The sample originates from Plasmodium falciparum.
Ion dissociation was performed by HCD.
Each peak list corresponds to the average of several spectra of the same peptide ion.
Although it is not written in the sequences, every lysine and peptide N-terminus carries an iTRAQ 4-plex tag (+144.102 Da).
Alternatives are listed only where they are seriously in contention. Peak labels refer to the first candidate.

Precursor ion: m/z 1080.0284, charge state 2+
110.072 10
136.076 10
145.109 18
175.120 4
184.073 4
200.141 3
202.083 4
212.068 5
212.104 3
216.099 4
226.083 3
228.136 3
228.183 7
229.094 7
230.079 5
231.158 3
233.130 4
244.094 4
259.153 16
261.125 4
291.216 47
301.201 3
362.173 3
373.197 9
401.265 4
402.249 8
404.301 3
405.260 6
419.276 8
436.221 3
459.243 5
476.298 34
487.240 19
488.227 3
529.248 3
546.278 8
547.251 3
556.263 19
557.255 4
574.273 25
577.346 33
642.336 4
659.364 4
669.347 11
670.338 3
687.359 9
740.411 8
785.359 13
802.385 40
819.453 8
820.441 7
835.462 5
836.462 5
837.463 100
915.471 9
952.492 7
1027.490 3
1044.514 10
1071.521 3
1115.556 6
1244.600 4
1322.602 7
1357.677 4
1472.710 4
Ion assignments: 136.08 is imm(Y); 145.11 is intact tag; 184.07 is internal-NS-H2O; 202.08 is internal-NS; 229.09 is internal-NN; 231.16 is a1; 233.13 is internal-PY-CO; 259.15 is b1; 261.13 is internal-PY; 291.22 is y1; 362.17 is internal-PYT; 373.20 is b2; 401.27 is y2-H2O; 402.25 is y2-NH3; 419.28 is y2; 459.24 is a3; 476.30 is y3; 487.24 is b3; 546.28 is a4; 547.25 is internal-PYTGQ; 556.26 is b4-H2O; 574.27 is b4; 577.35 is y4; 659.36 is a5; 669.35 is b5-H2O; 670.34 is b5-NH3; 687.36 is b5; 740.41 is y5; 785.36 is b6-NH3; 802.39 is b6; 819.45 is y6-H2O; 820.44 is y6-NH3; 837.46 is y6; 915.47 is b7; 952.49 is y7; 1027.49 is b8-NH3; 1044.51 is b8; 1071.52 is parent-NH3 2+; 1115.56 is y8; 1244.60 is y9; 1322.60 is b10; 1357.68 is y10; 1472.71 is y11
Best candidate: NNNSIDLEYDPYTGQK (0.99)
Formula: C88[13C]6H143N23[15N]2O33; Theoretical neutral mass: 2158.0422 Da; Share of listed intensity explained: 86%; Backbone bonds with an ion: 15 of 15; Stretches of unproven order: none